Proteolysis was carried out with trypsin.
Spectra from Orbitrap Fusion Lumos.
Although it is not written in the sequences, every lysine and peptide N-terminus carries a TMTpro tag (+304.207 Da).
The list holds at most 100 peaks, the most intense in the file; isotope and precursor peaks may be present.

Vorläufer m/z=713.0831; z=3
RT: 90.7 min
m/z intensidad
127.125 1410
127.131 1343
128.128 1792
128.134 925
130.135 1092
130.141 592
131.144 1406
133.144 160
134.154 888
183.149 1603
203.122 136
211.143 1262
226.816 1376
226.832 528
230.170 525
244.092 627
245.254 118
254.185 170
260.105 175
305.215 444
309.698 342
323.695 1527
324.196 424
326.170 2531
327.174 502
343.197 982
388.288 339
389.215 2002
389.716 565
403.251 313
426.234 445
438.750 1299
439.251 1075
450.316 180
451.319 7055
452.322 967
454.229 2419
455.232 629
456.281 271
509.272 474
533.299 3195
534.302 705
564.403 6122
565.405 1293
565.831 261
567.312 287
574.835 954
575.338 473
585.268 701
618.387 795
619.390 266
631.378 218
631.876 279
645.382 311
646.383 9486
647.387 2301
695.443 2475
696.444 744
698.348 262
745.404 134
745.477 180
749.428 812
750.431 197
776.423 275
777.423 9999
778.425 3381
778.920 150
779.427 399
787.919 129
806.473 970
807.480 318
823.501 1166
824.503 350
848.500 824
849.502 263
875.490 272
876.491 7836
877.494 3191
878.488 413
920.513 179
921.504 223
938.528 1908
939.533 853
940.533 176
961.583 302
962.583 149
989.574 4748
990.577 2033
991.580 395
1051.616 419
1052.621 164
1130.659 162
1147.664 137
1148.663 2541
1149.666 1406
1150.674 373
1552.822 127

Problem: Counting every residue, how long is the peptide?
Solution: Residues: 14.

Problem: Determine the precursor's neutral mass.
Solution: The neutral mass is 2136.227 Da, from (m/z − 1.00728) × 3.

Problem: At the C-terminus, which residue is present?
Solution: Lysine, written K.

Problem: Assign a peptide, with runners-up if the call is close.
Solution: GGNLMVLPLDQMLK, probability 0.99

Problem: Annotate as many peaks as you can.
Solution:
  127.125 reporter ion
  127.131 reporter ion
  128.128 reporter ion
  128.134 reporter ion
  130.135 reporter ion
  130.141 reporter ion
  131.144 reporter ion
  133.144 reporter ion
  134.154 reporter ion
  183.149 internal LP-CO
  211.143 internal LP
  244.092 internal DQ
  260.105 internal QM
  305.215 cleaved tag
  326.170 internal PLD
  327.174 internal PLD iso1
  439.251 internal LPLD
  451.319 y1
  452.322 y1 iso1
  454.229 internal PLDQ
  455.232 internal PLDQ iso1
  533.299 b3
  534.302 b3 iso1
  564.403 y2
  565.405 y2 iso1
  565.831 y7-H2O^2
  574.835 y7^2
  575.338 y7^2 iso1
  585.268 internal PLDQM
  618.387 a4
  619.390 a4 iso1
  631.378 y8^2
  631.876 y8^2 iso1
  646.383 b4
  647.387 b4 iso1
  695.443 y3
  696.444 y3 iso1
  698.348 internal PLDQML
  749.428 a5
  750.431 a5 iso1
  777.423 b5
  778.425 b5 iso1
  779.427 b5 iso2
  806.473 y4-NH3
  807.480 y4-NH3 iso1
  823.501 y4
  824.503 y4 iso1
  848.500 a6
  849.502 a6 iso1
  876.491 b6
  877.494 b6 iso1
  920.513 y5-H2O
  921.504 y5-NH3
  938.528 y5
  939.533 y5 iso1
  940.533 y5 iso2
  961.583 a7
  962.583 a7 iso1
  989.574 b7
  990.577 b7 iso1
  991.580 b7 iso2
  1051.616 y6
  1052.621 y6 iso1
  1130.659 y7-H2O
  1148.663 y7
  1149.666 y7 iso1
  1150.674 y7 iso2

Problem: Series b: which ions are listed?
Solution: b3, b4, b5, b6 and b7.

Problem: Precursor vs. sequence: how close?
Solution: The error is -1.0 ppm, given a calculated m/z of 713.0838.

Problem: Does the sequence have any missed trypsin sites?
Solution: Zero missed sites.